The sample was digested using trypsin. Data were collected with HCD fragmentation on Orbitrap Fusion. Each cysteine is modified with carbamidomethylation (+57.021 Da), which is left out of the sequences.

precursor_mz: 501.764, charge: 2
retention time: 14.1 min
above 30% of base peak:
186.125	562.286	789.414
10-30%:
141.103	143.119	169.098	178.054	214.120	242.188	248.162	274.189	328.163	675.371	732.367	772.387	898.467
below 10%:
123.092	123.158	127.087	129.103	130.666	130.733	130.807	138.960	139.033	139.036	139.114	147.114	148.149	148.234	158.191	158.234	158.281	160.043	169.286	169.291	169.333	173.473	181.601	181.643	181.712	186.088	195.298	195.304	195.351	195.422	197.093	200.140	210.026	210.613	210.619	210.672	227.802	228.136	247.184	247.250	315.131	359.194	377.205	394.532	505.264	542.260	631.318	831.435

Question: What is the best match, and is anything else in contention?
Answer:
1. NVNLGQETK - very strong

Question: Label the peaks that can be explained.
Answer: a2 186.125, y7 789.414, y5 562.286, b2 214.120, y6 675.371, y7-NH3 772.387, y2 248.162, b3 328.163, y1-H2O 129.103, y3-H2O 359.194, y1 147.114, internal NL-CO 200.140, y3 377.205, internal NL 228.136, b2-NH3 197.093, internal GQ 186.088, y4 505.264, internal GQE 315.131

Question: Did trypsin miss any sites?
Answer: There are none.

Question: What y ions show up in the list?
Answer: y1, y2, y3, y4, y5, y6 and y7.

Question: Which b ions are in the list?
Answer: b2 and b3.

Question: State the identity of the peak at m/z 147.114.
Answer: m/z 147.114: y1, the last residue (K), charge 1+.